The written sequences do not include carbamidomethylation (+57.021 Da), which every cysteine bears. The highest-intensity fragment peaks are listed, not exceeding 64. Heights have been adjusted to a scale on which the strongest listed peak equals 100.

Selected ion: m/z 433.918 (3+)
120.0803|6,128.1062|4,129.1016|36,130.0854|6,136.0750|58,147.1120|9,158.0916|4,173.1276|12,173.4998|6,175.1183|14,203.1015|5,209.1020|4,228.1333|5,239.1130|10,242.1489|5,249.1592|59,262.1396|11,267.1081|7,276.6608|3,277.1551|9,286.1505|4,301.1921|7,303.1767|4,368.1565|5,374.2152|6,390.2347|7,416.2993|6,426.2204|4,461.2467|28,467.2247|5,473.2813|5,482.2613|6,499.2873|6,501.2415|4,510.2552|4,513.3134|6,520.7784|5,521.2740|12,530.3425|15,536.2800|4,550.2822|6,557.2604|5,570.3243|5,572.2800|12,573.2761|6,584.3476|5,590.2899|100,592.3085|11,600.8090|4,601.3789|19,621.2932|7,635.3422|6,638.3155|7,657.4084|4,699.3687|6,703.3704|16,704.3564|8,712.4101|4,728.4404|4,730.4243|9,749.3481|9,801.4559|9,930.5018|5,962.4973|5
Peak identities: 147.1120 = y1 +K | 416.2993 = y3 +LR | 530.3425 = y4 +N | 601.3789 = y5 +A | 301.1921 = y5²⁺ | 730.4243 = y6 +E | 801.4559 = y7 +A | 930.5018 = y8 +E | 499.2873 = b4 | 570.3243 = b5 +A | 699.3687 = b6 +E | 129.1016 = y1-H2O | 130.0854 = y1-NH3 | 513.3134 = y4-NH3 | 584.3476 = y5-NH3 | 712.4101 = y6-H2O | 520.7784 = y9-H2O²⁺ | 521.2740 = y9-NH3²⁺ | 482.2613 = b4-NH3 | 276.6608 = b5-H2O²⁺ | 277.1551 = b5-NH3²⁺
Leading candidate: KLQEAEANLRK [high]
Modified residues: none
Elemental formula: C55H98N18O18
Protein: Rho GTPase-activating protein 45 (Arhgap45, Q3TBD2)
Residues: 393-403
Taxon: Mus musculus
Precursor neutral mass: 1298.732 Da
Stretches of unproven order: K1-Q3, L9-R10

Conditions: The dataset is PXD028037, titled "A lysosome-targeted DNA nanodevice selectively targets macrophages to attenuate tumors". Organism of origin: Mus musculus. The proteins underwent trypsin digestion. Setup: Orbitrap Fusion Lumos, HCD.